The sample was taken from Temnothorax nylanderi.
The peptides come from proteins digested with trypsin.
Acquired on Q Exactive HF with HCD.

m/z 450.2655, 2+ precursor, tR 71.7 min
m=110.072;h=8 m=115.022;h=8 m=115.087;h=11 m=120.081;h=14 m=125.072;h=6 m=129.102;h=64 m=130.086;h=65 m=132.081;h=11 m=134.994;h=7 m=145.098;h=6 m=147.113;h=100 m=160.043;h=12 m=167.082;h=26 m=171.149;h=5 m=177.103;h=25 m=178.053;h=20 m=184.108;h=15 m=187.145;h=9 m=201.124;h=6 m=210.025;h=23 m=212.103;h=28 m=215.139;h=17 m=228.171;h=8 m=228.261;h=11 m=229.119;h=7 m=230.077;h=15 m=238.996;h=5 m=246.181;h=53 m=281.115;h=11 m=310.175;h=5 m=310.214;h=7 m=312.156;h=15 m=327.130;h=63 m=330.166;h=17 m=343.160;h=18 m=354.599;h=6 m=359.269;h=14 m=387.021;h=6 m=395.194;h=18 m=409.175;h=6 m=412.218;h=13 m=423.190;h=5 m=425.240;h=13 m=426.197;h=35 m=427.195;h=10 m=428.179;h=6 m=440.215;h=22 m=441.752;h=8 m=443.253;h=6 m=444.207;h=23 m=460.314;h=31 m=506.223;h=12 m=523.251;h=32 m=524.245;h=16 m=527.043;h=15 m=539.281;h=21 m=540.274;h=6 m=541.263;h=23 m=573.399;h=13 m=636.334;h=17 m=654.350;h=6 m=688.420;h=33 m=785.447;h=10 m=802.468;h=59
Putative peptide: PNDITIVK
Conf.: 0.99
Elemental formula: C40H70N10O13; Matched intensity: 68%; Cleavages seen: 7 of 7; Observed mass: 898.516 Da; Termini: one end was not made by the enzyme
Identified fragments:
y1-H2O 129.10
y1-NH3 130.09
y1 147.11
a2 184.11
internal IT-CO 187.15
internal DI-CO 201.12
b2 212.10
internal IT 215.14
y2-H2O 228.17
internal DI 229.12
internal ND 230.08
y2 246.18
internal DIT-H2O 312.16
b3 327.13
internal DIT 330.17
internal NDI 343.16
y3 359.27
a4 412.22
b4-NH3 423.19
b4 440.22
precursor-NH3++ 441.75
internal DITI 443.25
internal NDIT 444.21
y4 460.31
b5-H2O 523.25
b5 541.26
y5 573.40
b6-H2O 636.33
b6 654.35
y6 688.42
y7-NH3 785.45
y7 802.47